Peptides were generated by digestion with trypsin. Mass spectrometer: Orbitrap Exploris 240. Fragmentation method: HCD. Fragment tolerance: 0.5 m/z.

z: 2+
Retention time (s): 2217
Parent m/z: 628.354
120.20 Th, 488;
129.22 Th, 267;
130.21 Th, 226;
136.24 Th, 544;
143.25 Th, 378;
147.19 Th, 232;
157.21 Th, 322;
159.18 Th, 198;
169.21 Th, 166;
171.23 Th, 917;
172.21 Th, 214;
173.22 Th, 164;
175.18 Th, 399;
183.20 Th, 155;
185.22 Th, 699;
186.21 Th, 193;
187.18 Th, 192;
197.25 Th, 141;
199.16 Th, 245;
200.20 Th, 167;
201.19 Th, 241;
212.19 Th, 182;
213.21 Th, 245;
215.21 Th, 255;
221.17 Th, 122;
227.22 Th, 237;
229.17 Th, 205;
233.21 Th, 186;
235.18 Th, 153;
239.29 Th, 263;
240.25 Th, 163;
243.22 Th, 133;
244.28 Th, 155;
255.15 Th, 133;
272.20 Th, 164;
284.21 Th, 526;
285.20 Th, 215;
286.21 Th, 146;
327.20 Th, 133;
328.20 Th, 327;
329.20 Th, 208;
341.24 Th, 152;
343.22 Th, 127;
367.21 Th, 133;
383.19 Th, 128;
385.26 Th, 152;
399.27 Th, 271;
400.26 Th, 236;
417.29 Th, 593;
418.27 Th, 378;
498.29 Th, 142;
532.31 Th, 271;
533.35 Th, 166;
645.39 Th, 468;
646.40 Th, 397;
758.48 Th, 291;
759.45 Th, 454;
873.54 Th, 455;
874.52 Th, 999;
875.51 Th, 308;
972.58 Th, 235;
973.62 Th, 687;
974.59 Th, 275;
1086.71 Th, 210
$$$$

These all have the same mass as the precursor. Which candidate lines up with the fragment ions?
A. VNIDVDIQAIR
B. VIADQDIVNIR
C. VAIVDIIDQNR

C - VAIVDIIDQNR. The number of matched b and y ions is 2 for A, 5 for B and 11 for C.

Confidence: 99%
Explained peaks:
mz,ion
175.18,y1
417.29,y3
532.31,y4
645.39,y5
758.48,y6
873.54,y7
972.58,y8
171.23,b2
284.21,b3
383.19,b4
498.29,b5
157.21,y1-H2O
272.20,y2-NH3
399.27,y3-H2O
143.25,a2